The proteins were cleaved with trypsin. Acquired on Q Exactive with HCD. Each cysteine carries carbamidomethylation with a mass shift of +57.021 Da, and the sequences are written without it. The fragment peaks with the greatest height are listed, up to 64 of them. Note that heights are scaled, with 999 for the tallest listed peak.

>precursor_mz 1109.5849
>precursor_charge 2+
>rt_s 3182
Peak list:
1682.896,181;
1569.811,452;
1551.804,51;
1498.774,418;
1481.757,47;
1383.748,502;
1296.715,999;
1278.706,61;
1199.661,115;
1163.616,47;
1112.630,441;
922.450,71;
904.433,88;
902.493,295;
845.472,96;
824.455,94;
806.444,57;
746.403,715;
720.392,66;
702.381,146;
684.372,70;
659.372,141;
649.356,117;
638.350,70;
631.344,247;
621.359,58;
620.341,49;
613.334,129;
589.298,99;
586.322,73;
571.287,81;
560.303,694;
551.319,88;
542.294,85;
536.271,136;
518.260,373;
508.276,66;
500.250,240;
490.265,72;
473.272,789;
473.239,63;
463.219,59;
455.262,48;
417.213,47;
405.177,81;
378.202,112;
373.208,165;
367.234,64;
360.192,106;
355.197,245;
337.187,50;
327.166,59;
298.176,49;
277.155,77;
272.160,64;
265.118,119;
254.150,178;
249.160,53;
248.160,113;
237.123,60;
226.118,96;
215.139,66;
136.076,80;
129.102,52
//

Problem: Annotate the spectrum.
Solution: y2 +TK at 248.160; y4 +PQ at 473.272; y5 +S at 560.303; y6 +V at 659.372; y7 +S at 746.403; y8 +V at 845.472; y9 +G at 902.493; y11 +PL at 1112.630; y12 +S at 1199.661; y13 +P at 1296.715; y14 +S at 1383.748; y15 +D at 1498.774; y16 +A at 1569.811; y17 +L at 1682.896; b3 +GTL at 272.160; b4 +T at 373.208; b5 +Y at 536.271; b6 +L at 649.356; b7 +A at 720.392; b9 +DS at 922.450; y1-18 at 129.102; y4-18 at 455.262; y5-18 at 542.294; y13-18 at 1278.706; y15-17 at 1481.757; y16-18 at 1551.804; b3-18 at 254.150; b4-18 at 355.197; b5-18 at 518.260; b6-18 at 631.344; b7-18 at 702.381; b9-18 at 904.433; a5 at 508.276; a6 at 621.359; int(TL) at 215.139; int(PQ) at 226.118; int(TY-28) at 237.123; int(YL-28) at 249.160; int(TY) at 265.118; int(YL) at 277.155; int(SPL) at 298.176; int(PQT) at 327.166; int(LTY-18) at 360.192; int(PLGV) at 367.234; int(LTY) at 378.202; int(YLAD) at 463.219; int(PSPLGV) at 551.319; immonium Y at 136.076

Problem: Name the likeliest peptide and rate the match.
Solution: GTLTYLADSPSPLGVSVSPQTK (99%)

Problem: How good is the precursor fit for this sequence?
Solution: That is an error of +1.1 ppm, since the calculated m/z is 1109.5837.

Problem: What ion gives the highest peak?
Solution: mz=1296.715; ion=y13; description=the last 13 residues (PSPLGVSVSPQTK), charge 1+